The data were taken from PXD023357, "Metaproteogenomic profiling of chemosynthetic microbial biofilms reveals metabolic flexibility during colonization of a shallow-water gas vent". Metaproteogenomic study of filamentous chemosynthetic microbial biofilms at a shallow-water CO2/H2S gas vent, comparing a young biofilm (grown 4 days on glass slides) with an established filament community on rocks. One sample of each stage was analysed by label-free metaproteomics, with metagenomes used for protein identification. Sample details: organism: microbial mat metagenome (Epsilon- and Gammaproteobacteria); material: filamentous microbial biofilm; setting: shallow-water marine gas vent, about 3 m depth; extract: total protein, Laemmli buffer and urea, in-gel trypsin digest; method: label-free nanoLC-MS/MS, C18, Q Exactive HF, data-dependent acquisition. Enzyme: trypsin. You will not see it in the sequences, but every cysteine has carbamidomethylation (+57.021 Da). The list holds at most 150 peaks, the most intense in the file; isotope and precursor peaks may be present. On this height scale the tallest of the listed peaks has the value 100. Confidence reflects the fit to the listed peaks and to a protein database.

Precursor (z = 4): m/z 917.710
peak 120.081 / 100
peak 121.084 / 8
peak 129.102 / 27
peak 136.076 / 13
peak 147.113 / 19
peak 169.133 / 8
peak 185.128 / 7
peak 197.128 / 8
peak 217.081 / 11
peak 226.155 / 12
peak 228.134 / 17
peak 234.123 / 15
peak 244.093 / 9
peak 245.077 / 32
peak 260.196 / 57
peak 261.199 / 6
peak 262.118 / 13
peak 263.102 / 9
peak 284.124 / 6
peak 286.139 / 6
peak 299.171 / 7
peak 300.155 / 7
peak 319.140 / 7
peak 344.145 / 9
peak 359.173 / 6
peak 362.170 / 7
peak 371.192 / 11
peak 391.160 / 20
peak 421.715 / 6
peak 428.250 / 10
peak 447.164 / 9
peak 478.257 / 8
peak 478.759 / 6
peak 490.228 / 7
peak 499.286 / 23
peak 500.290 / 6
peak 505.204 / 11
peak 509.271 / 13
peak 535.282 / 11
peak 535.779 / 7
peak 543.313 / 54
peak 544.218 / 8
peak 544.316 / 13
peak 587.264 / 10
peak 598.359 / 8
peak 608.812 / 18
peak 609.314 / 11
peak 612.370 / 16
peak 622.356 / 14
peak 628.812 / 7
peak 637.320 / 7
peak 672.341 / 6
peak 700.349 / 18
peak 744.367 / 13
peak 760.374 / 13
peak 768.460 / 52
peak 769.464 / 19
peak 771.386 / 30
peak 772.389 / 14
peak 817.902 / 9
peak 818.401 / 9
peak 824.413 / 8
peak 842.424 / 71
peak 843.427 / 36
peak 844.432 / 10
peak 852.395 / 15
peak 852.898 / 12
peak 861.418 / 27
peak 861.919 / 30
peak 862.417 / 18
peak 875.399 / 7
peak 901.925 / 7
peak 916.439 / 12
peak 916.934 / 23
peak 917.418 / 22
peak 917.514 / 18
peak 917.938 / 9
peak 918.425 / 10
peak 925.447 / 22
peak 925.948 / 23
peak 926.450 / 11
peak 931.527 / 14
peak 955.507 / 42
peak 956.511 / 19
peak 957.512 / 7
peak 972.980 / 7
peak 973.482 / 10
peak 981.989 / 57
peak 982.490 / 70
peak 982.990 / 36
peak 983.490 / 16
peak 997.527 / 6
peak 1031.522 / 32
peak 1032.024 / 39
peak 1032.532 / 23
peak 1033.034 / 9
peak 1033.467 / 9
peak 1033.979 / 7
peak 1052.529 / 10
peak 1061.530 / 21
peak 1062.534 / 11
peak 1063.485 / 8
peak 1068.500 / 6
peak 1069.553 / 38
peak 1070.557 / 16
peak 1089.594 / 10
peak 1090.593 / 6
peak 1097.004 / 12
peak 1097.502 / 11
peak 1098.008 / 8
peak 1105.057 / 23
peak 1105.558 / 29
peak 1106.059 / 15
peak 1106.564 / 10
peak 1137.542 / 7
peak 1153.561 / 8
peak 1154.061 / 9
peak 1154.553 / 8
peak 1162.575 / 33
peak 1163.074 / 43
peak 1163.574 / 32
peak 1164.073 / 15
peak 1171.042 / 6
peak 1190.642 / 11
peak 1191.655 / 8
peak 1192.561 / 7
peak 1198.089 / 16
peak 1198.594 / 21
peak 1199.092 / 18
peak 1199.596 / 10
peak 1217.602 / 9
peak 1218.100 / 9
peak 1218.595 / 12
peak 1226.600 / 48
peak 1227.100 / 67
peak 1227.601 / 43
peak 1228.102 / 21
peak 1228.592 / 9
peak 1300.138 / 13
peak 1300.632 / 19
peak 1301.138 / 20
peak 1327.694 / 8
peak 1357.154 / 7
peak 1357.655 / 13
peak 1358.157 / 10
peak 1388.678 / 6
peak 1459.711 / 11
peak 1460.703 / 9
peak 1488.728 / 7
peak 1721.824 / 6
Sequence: DEVKDLAALNFGADFVLQSFCHTSAYPKPADIK - very high, 99%
PTMs: only the fixed ones
Monoisotopic mass: 3666.8028 Da
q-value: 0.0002
Residues the ladder does not order: D1-E2, K4-D5, S24-A25, P27-K28, P29-D31
Assigned peaks: 120.081 immonium F; 121.084 immonium F+i; 129.102 y_1-18; 136.076 immonium Y; 147.113 y_1; 185.128 internal LA; 217.081 a_2; 226.155 internal PK; 228.134 internal LN; 234.123 internal NF-28; 244.093 internal GAD; 245.077 b_2; 260.196 y_2; 261.199 y_2+i; 262.118 internal NF; 263.102 internal DF; 284.124 internal PAD; 299.171 internal ALN; 300.155 internal DLA; 319.140 internal NFG; 344.145 b_3; 362.170 internal DFV; 371.192 internal DLAA; 391.160 internal FGAD; 421.715 b_8^2; 428.250 y_4-18; 478.257 b_9^2; 478.759 b_9^2+i; 509.271 internal PKPAD; 535.282 b_10^2; 535.779 b_10^2+i; 543.313 y_5; 544.316 y_5+i; 587.264 b_5; 608.812 b_11^2; 609.314 b_11^2+i; 622.356 internal PKPADI; 628.812 b_12-17^2; 637.320 b_12^2; 700.349 b_6; 744.367 y_13^2; 768.460 y_7; 769.464 y_7+i; 771.386 b_7; 772.389 b_7+i; 817.902 y_14^2; 818.401 y_14^2+i; 824.413 b_8-18; 842.424 b_8; 843.427 b_8+i; 844.432 b_8+2i; 861.418 y_15^2; 861.919 y_15^2+i; 862.417 y_15^2+2i; 925.447 y_16^2; 925.948 y_16^2+i; 926.450 y_16^2+2i; 931.527 y_8; 955.507 b_9; 956.511 b_9+i; 957.512 b_9+2i; 972.980 y_17-18^2; 973.482 y_17-17^2; 981.989 y_17^2; 982.490 y_17^2+i; 982.990 y_17^2+2i; 983.490 y_17^2+3i; 1031.522 y_18^2; 1032.024 y_18^2+i; 1032.532 y_18^2+2i; 1033.034 y_18^2+3i; 1052.529 b_10-17; 1069.553 b_10; 1070.557 b_10+i; 1089.594 y_10; 1090.593 y_10+i; 1105.057 y_19^2; 1105.558 y_19^2+i; 1106.059 y_19^2+2i; 1106.564 y_19^2+3i; 1153.561 y_20-18^2; 1154.061 y_20-18^2+i; 1154.553 y_20-18^2+2i; 1162.575 y_20^2; 1163.074 y_20^2+i; 1163.574 y_20^2+2i; 1164.073 y_20^2+3i; 1190.642 y_11; 1191.655 y_11+i; 1198.089 y_21^2; 1198.594 y_21^2+i; 1199.092 y_21^2+2i; 1199.596 y_21^2+3i; 1217.602 y_22-18^2; 1218.100 y_22-18^2+i; 1218.595 y_22-18^2+2i; 1226.600 y_22^2; 1227.100 y_22^2+i; 1227.601 y_22^2+2i; 1228.102 y_22^2+3i; 1300.138 y_23^2; 1300.632 y_23^2+i; 1301.138 y_23^2+2i; 1327.694 y_12; 1357.154 y_24^2; 1357.655 y_24^2+i; 1358.157 y_24^2+2i; 1459.711 b_14; 1460.703 b_14+i; 1721.824 y_15